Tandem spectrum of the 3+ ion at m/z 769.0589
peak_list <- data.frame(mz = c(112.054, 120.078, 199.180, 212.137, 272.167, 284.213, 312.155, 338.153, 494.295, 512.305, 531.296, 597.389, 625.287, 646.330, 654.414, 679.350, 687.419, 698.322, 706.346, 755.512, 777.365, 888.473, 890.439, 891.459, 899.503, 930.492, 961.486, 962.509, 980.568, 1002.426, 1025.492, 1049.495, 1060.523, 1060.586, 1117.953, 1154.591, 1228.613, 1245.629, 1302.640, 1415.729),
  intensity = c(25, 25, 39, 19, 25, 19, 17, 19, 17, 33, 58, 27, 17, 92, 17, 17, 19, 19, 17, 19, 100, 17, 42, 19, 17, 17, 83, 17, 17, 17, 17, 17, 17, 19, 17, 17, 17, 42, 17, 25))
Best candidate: IIGIDLGTTNSC(cam)VAIMDGTTPR
Confidence in the match: probable
PTMs: carbamidomethylation on C12
Elemental formula: C96H165N27O34S2
Error: +4.1 ppm
Protein match: Chaperone protein DnaK (dnaK, P0A6Z0)
Residues: 4-25
Taxon: Escherichia coli
Precursor neutral mass: 2304.155 Da
Interpreted peaks:
| m/z | ion |
|---|---|
| 272.17 | y2 |
| 531.30 | y5 |
| 646.33 | y6 |
| 777.37 | y7 |
| 890.44 | y8 |
| 961.49 | y9 |
| 512.31 | b5 |
| 1245.63 | b12 |
| 1415.73 | b14 |
| 494.30 | b5-H2O |
| 980.57 | b10-H2O |
| 1228.61 | b12-NH3 |
| 199.18 | a2 |

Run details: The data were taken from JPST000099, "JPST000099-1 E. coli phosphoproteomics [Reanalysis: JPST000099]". The sample material stems from Escherichia coli. Sample details: extract: phosphopeptide enrichment. The proteins had been digested by trypsin. For these measurements the instrument was TripleTOF 5600.